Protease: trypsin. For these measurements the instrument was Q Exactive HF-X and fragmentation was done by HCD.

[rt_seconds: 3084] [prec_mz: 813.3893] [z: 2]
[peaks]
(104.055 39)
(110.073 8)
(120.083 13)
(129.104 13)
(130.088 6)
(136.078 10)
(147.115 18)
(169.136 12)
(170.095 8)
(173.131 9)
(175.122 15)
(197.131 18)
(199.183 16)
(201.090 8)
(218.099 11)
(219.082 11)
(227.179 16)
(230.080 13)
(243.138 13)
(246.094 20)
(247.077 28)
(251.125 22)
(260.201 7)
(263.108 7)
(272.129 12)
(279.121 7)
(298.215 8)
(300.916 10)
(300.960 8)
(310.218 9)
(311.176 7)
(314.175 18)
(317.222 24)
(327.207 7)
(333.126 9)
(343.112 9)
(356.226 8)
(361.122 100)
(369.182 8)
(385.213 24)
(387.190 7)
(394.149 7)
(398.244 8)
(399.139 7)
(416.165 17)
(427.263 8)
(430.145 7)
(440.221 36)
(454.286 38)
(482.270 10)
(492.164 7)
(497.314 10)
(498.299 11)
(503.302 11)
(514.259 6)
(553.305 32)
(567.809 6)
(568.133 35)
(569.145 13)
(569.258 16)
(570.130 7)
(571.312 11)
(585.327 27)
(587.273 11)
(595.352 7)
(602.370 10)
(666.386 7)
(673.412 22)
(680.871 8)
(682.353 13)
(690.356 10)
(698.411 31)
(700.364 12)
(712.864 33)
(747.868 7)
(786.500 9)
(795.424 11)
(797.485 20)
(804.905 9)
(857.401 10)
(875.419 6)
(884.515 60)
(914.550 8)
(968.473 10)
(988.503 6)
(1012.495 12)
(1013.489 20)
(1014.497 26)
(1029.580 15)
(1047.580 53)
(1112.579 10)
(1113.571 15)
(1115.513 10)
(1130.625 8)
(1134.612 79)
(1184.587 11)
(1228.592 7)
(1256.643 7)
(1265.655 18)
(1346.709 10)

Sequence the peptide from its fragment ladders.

From precursor m/z 813.3893 and charge 2+, the neutral mass comes to 1624.764 Da.

The y series is read from the C-terminus and starts from water plus a proton (19.018):
y1 147.115: +128.097 = K
y2 260.201: +113.086 = L/I
y3 317.222: +57.021 = G
y4 454.286: +137.064 = H
y5 585.327: +131.041 = M
y6 698.411: +113.084 = L/I
y7 797.485: +99.074 = V
y8 884.515: +87.030 = S
y9 1047.580: +163.065 = Y
y10 1134.612: +87.032 = S
y11 1265.655: +131.043 = M
Remainder from the last y ion to MH+: 360.12 = a gap, not read here

b series (read from the N-terminus; start 1.007, a proton):
b2 247.077: +246.070 = a gap (could be D + M, in either order)
b3 361.122: +114.045 = N
b4 492.164: +131.042 = M

What the steps support is [246.070]NMSYSVLMHGLK; they leave the rest open. Leu and Ile weigh the same, so both are written L.

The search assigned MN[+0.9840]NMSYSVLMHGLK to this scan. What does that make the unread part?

MN[+0.9840] accounts for the 246.070 gap (calc. 246.067).
The whole peptide comes to 1624.741 Da, against 1624.764 measured.

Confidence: 90%
Other candidates: MNN[+0.9840]MSYSVLMHGLK - 10%
Identified fragments for the first candidate:
147.115 → y1
260.201 → y2
317.222 → y3
454.286 → y4
585.327 → y5
698.411 → y6
797.485 → y7
884.515 → y8
1047.580 → y9
1134.612 → y10
567.809 → y10++
1265.655 → y11
690.356 → y12++
747.868 → y13++
247.077 → b2
361.122 → b3
492.164 → b4
129.104 → y1-H2O
130.088 → y1-NH3
343.112 → b3-H2O
219.082 → a2
333.126 → a3
104.055 → imm(M)
110.073 → imm(H)
136.078 → imm(Y)